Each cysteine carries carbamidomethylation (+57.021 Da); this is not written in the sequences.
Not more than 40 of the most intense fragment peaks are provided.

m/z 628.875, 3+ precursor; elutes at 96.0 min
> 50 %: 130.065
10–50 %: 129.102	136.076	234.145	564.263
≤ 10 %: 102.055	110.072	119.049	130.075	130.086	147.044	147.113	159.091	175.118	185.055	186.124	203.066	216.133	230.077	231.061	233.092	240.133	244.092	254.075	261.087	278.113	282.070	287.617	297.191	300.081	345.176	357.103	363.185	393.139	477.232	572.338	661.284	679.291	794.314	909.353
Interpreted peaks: [(147.113, "y(1)"), (234.145, "y(2)"), (363.185, "y(3)"), (477.232, "y(4)"), (564.263, "y(5)"), (679.291, "y(6)"), (794.314, "y(7)"), (909.353, "y(8)"), (278.113, "b(2)"), (393.139, "b(3)"), (129.102, "y(1)-H2O"), (130.086, "y(1)-NH3"), (216.133, "y(2)-H2O"), (345.176, "y(3)-H2O"), (661.284, "y(6)-H2O"), (261.087, "b(2)-NH3"), (102.055, "immonium E"), (136.076, "immonium Y"), (159.091, "immonium W")]
Call: YNDWS[+79.9663]DDDDDSNESK (0.99)
Formula: C72H98N19O39P
Share of listed intensity explained: 49%

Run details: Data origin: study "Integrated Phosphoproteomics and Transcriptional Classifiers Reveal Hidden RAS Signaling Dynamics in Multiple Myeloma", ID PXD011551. The sample originates from Homo sapiens. Experimental condition: health: multiple myeloma; strain: MM.1S; extract: phosphopeptide enrichment (Fe3+-IMAC). The proteins were cleaved with trypsin. These are HCD spectra acquired on Q Exactive Plus.